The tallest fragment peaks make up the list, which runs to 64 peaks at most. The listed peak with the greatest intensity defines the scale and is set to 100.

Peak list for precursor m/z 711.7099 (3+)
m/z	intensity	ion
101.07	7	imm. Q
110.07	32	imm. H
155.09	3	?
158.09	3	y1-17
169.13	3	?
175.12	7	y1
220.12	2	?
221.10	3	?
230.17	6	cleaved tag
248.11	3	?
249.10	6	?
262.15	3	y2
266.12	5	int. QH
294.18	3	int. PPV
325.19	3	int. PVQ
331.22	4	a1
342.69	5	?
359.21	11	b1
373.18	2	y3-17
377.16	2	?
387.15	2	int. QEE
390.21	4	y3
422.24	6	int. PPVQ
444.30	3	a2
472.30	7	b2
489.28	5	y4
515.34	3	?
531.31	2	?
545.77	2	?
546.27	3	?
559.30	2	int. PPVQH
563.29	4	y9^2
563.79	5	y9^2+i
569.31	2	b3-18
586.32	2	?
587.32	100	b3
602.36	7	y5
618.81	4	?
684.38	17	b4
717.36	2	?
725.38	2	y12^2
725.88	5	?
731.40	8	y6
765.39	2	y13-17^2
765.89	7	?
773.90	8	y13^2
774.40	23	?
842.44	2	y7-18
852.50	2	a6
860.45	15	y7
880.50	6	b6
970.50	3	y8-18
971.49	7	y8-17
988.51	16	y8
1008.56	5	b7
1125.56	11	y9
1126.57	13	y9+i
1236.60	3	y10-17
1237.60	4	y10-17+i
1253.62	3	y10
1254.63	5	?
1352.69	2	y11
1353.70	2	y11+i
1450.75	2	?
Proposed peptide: (tmt)-EIDPPVQHQEEIVQSR
Reliability: near certain, 99%
Formula: C89[13C]4H150N25[15N]O31
Theoretical neutral mass: 2132.1065 Da
Error: +0.6 ppm
Share of listed intensity explained: 81%
Backbone bonds with an ion: 15 of 15
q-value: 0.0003
Protein's organism: Rattus norvegicus
Measured neutral mass: 2132.108 Da
Residues whose order the peaks leave open: none

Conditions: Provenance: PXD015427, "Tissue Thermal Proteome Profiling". Species of origin: Rattus norvegicus. Peptides were produced with trypsin as the protease. The fragmentation method was HCD, and the measurements were made on Q Exactive.